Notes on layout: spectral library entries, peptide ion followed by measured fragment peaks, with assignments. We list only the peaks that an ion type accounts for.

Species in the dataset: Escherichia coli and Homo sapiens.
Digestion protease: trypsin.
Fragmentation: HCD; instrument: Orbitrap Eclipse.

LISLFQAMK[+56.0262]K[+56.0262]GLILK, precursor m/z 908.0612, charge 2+
120.081 83 immonium F
129.102 43 y1-H2O
130.086 21 y1-NH3
147.113 47 y1
199.180 83 a2
227.175 64 b2
260.197 63 y2
296.197 77 b3-H2O
314.208 63 b3
348.192 28 int SLF
355.234 19 int K[+56.0262]GL
373.281 27 y3
409.280 28 b4-H2O
461.276 20 int ISLF
543.387 47 y5
727.508 54 y6
911.630 35 y7
1042.671 48 y8
1113.706 100 y9
1224.736 21 y10-NH3
1241.764 65 y10
1388.832 53 y11
1389.837 59 y11 M+1
Confidence: 0.90

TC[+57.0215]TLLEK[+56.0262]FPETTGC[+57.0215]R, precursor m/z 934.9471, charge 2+
175.119 13 y1
215.139 4 int TL
227.175 4 int LL
262.085 20 b2
314.170 4 int EK[+56.0262]
345.122 22 b3-H2O
363.133 21 b3
375.169 4 int C[+57.0215]TL
392.171 5 y3
409.245 4 int LEK[+56.0262]-H2O
427.255 5 int LEK[+56.0262]
448.223 3 a4
458.206 15 b4-H2O
476.217 10 b4
493.219 7 y4
561.307 4 a5
589.303 6 b5
594.267 10 y5
700.334 4 b6-H2O
723.310 6 y6
803.338 4 y7-NH3
820.361 100 y7
884.456 4 b7-H2O
902.461 4 b7
967.429 62 y8
1151.551 49 y9
1262.586 7 y10-H2O
1280.593 62 y10
1393.677 40 y11
1506.759 12 y12
1607.811 10 y13
Confidence: 0.90